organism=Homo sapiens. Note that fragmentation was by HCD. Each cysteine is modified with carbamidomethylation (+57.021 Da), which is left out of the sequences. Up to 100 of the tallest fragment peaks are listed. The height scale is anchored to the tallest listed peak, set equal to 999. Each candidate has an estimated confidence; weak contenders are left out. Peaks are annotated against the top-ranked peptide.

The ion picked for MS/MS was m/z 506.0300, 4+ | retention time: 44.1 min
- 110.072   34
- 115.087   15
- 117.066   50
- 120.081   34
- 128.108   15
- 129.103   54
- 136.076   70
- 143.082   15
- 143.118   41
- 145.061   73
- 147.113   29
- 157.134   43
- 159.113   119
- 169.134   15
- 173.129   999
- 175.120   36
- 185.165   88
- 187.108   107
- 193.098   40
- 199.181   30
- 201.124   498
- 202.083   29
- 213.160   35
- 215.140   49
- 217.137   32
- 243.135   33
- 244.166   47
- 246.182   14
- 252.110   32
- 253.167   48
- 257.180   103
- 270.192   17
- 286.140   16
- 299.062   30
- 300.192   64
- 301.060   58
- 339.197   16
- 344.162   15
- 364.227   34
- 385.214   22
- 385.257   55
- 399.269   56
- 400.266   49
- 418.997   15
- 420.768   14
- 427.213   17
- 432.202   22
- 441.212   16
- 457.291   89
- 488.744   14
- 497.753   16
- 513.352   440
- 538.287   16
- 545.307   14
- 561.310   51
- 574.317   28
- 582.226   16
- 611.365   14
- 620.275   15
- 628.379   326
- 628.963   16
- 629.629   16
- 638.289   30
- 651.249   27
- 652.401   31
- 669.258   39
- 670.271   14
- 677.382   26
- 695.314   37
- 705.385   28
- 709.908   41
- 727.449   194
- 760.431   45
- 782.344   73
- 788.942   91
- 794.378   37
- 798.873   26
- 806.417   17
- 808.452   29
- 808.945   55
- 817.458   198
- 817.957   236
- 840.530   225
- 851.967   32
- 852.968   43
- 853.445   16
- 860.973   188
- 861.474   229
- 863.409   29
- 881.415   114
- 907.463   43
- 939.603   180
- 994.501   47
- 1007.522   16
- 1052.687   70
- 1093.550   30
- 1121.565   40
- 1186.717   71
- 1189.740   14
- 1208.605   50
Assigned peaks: y1 at 147.113, y2 at 244.166, y3 at 400.266, y4 at 513.352, y4^2 at 257.180, y5 at 628.379, y6 at 727.449, y6^2 at 364.227, y7 at 840.530, y7^2 at 420.768, y8 at 939.603, y9 at 1052.687, y10 at 1189.740, y11^2 at 652.401, y12^2 at 709.908, y13^2 at 760.431, y14^2 at 788.942, y15^2 at 817.458, y15^3 at 545.307, y16^2 at 860.973, y16^3 at 574.317, b2 at 201.124, b3 at 300.192, y1-18 at 129.103, y15-18^2 at 808.452, y15-17^2 at 808.945, y16-18^2 at 851.967, a2 at 173.129, int SG-28 at 117.066, int SG at 145.061, int VS-28 at 159.113, int LV-28 at 185.165, int VS at 187.108, int SGG at 202.083, int LV at 213.160, int NH at 252.110, int LR at 270.192, immonium H at 110.072, y15^2 13C at 817.957, y16^2 13C at 861.474
Rank 1: SLVSGGTDNHLVLVDLRPK as its M+1 isotope - 0.90
Mods: none | Chemical formula: C88H150N26O28 | Bonds covered: 17 of 18 | Observed mass: 2020.091 Da (M+1 peak)